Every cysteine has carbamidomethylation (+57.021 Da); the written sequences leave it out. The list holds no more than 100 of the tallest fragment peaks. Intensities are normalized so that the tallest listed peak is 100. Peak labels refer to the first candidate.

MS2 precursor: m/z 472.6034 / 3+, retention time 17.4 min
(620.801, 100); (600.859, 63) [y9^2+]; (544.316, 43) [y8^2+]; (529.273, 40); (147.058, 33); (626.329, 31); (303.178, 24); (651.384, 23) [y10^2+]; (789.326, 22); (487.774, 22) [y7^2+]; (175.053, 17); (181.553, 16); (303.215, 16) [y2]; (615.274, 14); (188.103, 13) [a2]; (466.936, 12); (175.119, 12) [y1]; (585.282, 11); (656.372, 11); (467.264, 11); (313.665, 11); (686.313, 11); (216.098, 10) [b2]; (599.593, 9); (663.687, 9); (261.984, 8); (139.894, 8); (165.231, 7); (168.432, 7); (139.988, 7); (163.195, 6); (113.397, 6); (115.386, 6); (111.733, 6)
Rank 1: NTLLKEREEKR
Est. probability: 99%
Mods: none | Molecular formula: C59H106N20O20 | Theoretical neutral mass: 1414.7892 Da | Share of listed intensity explained: 31% | Bond coverage: 6 of 10 | Protein match: Cysteine--tRNA ligase, cytoplasmic (CARS1, P49589) | Species: Homo sapiens

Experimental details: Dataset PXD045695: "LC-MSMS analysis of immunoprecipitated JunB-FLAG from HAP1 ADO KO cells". Organism: Homo sapiens. Experimental condition: strain: HAP1; material: cells; genotype: ADO knockout, transfected with JUNB-FLAG plasmid; health: chronic myelogenous leukemia derived cell line; treatment: non-targeting control siRNA; dose: 25 nM siRNA; medium: IMDM; extract: JUNB-FLAG immunoprecipitation (Flag-Trap), Arg-C digest. The instrument in this experiment was Orbitrap Eclipse; ions were fragmented by HCD.